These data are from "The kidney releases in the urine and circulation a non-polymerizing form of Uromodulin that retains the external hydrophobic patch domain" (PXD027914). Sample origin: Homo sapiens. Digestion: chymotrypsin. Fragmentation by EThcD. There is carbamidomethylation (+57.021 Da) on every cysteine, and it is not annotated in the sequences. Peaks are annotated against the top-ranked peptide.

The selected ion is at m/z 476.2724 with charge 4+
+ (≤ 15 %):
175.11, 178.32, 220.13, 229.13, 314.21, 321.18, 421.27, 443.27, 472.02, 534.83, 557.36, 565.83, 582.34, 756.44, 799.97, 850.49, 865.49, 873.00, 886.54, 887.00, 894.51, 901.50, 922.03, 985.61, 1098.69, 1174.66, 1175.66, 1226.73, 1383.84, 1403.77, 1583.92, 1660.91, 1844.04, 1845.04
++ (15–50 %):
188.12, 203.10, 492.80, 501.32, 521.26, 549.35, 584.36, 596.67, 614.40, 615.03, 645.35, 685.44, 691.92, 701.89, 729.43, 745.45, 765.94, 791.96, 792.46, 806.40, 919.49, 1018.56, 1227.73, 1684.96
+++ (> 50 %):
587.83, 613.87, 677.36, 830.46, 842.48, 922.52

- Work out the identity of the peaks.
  {"745.45": "y6", "557.36": "y9(2+)", "799.97": "y13(2+)", "850.49": "y14(2+)", "501.32": "z4", "614.40": "z5", "729.43": "z6", "443.27": "z7(2+)", "492.80": "z8(2+)", "549.35": "z9(2+)", "1226.73": "z10", "613.87": "z10(2+)", "691.92": "z11(2+)", "756.44": "z12(2+)", "791.96": "z13(2+)", "842.48": "z14(2+)", "203.10": "b2", "220.13": "c2", "321.18": "c3", "521.26": "c5", "677.36": "c6", "806.40": "c7", "919.49": "c8", "1018.56": "c9", "1174.66": "c10", "587.83": "c10(2+)", "645.35": "c11(2+)", "701.89": "c12(2+)", "765.94": "c13(2+)", "830.46": "c14(2+)", "894.51": "c15(2+)", "596.67": "c15(3+)", "886.54": "z7+1", "985.61": "z8+1", "1098.69": "z9+1", "1227.73": "z10+1", "1383.84": "z11+1", "1583.92": "z13+1", "1684.96": "z14+1", "175.11": "a2", "472.02": "precursor-17(4+)", "792.46": "z13(2+) 13C", "1175.66": "c10 13C"}

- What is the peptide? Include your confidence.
  TTTAEREIVRDIKEKL (prob. 0.99)